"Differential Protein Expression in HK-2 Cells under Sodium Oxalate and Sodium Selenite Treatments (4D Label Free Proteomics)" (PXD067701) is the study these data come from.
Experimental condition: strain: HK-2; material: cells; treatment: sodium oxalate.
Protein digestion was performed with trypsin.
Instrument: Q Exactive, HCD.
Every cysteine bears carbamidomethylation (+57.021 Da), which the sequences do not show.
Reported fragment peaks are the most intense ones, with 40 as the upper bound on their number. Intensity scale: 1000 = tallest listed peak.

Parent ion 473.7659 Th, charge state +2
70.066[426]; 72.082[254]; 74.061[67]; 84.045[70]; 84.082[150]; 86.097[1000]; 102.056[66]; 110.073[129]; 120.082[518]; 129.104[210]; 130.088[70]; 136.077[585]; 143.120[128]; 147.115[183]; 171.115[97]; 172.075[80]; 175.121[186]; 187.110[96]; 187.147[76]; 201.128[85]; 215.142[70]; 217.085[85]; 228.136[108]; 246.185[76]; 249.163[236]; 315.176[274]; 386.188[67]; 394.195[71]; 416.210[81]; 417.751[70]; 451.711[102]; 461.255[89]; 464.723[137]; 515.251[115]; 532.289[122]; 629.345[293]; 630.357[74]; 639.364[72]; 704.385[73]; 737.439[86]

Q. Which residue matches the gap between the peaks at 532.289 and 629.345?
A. The distance between the peaks is 97.056, which fits the residue mass of proline (P), 97.053.

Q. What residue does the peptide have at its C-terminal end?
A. Arginine, symbol R.

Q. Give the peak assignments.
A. 70.07 (P immonium), 86.10 (L/I immonium), 120.08 (F immonium), 143.12 (a2), 171.12 (b2), 175.12 (y1), 315.18 (y7^2), 461.26 (y5), 532.29 (y6), 629.35 (y7)

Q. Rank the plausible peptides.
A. GIFPAAAGSR
Confidence: probable

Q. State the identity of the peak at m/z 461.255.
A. At m/z 461.255 the ion is y5, which denotes the last 5 residues (AAGSR), charge 1+.

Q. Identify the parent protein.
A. ADP-ribosylation factor-like protein 6-interacting protein 6 (ARL6IP6, Q8N6S5), residues 89 to 98.

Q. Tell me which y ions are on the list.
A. y1, y5, y6 and y7.

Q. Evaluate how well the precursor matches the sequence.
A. Calculation gives m/z 473.7589, hence an error of +14.8 ppm.